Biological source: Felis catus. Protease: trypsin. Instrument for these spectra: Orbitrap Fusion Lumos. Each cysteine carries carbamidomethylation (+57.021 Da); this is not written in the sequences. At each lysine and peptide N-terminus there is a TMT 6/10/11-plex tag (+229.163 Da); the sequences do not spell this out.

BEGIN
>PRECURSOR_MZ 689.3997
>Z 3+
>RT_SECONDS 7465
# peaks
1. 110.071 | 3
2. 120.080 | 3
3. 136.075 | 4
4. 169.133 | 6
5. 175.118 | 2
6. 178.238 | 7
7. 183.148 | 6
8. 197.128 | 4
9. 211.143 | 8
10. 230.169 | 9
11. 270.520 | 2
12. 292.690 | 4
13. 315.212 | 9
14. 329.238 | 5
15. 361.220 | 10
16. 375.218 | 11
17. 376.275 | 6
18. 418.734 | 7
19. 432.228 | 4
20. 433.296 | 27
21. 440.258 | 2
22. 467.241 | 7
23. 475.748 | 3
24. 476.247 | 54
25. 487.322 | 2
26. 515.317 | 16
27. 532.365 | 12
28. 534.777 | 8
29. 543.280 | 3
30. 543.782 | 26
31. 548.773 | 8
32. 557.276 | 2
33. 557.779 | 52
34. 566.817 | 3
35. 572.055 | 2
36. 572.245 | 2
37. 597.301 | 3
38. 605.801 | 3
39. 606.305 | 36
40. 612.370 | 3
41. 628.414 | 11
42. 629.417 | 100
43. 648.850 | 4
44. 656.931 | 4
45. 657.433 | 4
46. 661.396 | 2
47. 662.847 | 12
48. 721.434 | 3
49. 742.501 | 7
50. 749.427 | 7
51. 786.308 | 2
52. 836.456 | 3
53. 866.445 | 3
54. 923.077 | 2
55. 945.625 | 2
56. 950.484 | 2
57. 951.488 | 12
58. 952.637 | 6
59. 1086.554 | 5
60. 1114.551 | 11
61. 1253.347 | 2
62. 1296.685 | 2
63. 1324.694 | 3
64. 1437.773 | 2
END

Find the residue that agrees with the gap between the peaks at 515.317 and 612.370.
Spacing 97.053 -> proline (P), residue mass 97.053.

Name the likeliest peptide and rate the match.
VWPHSDYPLIPVGK (secure, 99%)

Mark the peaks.
376.275: y1, 433.296: y2, 532.365: y3, 629.417: y4, 315.212: y4²⁺, 742.501: y5, 952.637: y7, 329.238: b1, 515.317: b2, 612.370: b3, 749.427: b4, 375.218: b4²⁺, 836.456: b5, 418.734: b5²⁺, 951.488: b6, 476.247: b6²⁺, 1114.551: b7, 557.779: b7²⁺, 606.305: b8²⁺, 1324.694: b9, 662.847: b9²⁺, 1437.773: b10, 467.241: b6-H2O²⁺, 548.773: b7-H2O²⁺, 597.301: b8-H2O²⁺, 487.322: a2, 721.434: a4, 1086.554: a7, 1296.685: a9, 169.133: PV-CO internal, 183.148: PL-CO internal, 197.128: PV internal, 211.143: PL internal, 110.071: immonium H, 136.075: immonium Y, 230.169: intact tag

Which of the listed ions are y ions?
y1, y2, y3, y4, y5 and y7.

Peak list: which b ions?
b1, b2, b3, b4, b5, b6, b7, b8, b9 and b10.

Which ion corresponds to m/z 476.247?
Identity of m/z 476.247: b6²⁺ - the first 6 residues (VWPHSD), charge 2+.

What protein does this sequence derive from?
Catalase (CAT, A0ABI7Z787), residues 352 to 365.